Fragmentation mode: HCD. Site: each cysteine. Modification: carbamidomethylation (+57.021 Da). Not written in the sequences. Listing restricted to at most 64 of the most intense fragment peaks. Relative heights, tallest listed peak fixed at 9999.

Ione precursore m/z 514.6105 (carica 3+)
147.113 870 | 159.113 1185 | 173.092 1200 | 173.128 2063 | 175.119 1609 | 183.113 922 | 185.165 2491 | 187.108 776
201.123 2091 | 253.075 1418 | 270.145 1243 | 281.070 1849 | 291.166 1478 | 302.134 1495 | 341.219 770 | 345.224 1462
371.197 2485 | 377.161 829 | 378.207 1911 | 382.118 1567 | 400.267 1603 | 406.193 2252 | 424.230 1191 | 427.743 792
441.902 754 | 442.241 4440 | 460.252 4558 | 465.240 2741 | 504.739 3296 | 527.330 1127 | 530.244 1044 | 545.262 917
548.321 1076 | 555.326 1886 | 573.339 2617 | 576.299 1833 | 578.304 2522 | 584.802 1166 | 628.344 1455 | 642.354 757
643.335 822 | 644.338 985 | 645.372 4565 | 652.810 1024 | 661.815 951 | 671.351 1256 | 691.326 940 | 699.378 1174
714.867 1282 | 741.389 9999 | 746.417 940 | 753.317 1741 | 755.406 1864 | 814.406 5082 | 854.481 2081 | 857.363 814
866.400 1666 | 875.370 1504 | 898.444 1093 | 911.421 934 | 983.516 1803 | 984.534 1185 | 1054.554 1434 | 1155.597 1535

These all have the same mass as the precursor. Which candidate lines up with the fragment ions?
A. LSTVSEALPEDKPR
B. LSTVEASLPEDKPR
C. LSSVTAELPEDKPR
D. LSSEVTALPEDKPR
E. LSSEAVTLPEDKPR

Best fit: C
Matches (b and y ions) = 11 for A, 10 for B, 14 for C, 10 for D and 10 for E.

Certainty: high
Interpreted peaks: 173.13 a2, 175.12 y1, 183.11 b2-H2O, 201.12 b2, 270.15 b3-H2O, 302.13 int(TAE), 371.20 y6++, 400.27 y3, 427.74 y7++, 578.30 y10++, 644.34 y5, 671.35 y12++, 714.87 y13++, 741.39 y6, 854.48 y7, 983.52 y8, 1054.55 y9, 1155.60 y10